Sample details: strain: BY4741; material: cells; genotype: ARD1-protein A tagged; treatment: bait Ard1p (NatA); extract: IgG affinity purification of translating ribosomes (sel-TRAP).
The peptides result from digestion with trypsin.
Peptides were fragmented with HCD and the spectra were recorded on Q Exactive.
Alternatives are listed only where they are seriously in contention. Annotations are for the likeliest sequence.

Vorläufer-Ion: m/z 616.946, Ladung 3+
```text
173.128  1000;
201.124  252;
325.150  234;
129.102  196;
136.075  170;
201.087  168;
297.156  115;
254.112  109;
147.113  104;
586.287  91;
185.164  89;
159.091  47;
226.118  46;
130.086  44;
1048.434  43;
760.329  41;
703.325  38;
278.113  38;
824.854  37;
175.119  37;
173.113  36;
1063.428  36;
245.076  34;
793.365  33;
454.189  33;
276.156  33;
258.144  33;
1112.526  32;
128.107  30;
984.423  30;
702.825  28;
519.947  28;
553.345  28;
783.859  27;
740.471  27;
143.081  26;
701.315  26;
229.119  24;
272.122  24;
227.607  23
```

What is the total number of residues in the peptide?
It contains 15 residues.

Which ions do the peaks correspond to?
147.113 -> y_1, 276.156 -> y_2, 586.287 -> y_4, 701.315 -> y_5, 1048.434 -> y_8, 702.825 -> y_11^2, 760.329 -> y_12^2, 824.854 -> y_13^2, 201.124 -> b_2, 129.102 -> y_1-18, 130.086 -> y_1-17, 258.144 -> y_2-18, 1112.526 -> y_9-64, 173.128 -> a_2, 229.119 -> int(DL), 245.076 -> int(ED), 136.075 -> imm. Y, 703.325 -> y_11^2 M+1

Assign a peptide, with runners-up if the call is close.
SLEDLDKEM[+15.9949]ADYFEK [99%]

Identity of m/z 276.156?
Ion y_2 is the peak at m/z 276.156: the last 2 residues (EK), charge 1+.